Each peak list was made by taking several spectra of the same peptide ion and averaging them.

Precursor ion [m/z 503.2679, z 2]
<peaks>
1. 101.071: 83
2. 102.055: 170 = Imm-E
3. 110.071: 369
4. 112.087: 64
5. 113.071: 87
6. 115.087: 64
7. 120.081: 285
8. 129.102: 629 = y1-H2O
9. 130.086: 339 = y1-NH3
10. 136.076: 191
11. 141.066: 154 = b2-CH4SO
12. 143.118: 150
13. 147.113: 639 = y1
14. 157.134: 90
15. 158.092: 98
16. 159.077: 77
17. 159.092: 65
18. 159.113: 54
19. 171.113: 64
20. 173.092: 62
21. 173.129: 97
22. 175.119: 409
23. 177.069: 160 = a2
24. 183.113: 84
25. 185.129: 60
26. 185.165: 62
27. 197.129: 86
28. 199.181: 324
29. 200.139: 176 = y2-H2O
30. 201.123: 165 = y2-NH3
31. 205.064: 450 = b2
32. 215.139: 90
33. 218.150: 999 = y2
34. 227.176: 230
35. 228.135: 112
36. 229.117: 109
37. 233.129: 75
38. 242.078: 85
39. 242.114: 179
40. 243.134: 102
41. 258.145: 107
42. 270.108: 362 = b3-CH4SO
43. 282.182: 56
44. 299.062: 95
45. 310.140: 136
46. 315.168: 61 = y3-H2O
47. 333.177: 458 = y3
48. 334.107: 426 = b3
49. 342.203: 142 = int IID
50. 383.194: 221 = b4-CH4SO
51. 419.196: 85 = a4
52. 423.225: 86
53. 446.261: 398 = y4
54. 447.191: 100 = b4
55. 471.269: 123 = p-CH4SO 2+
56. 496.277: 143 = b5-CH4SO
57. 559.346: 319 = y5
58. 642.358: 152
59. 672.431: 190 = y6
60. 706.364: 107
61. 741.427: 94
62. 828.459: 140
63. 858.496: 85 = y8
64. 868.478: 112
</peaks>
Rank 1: M(+15.99)GEIIIDAK
Est. probability: 99%
Mods: oxidation on M1
Molecular formula: C43H76N10O15S
Source protein: Alkyl hydroperoxide reductase subunit F (ahpF, P35340)
Location: 467-475

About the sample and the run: Source organism: Escherichia coli. The data were collected using HCD fragmentation.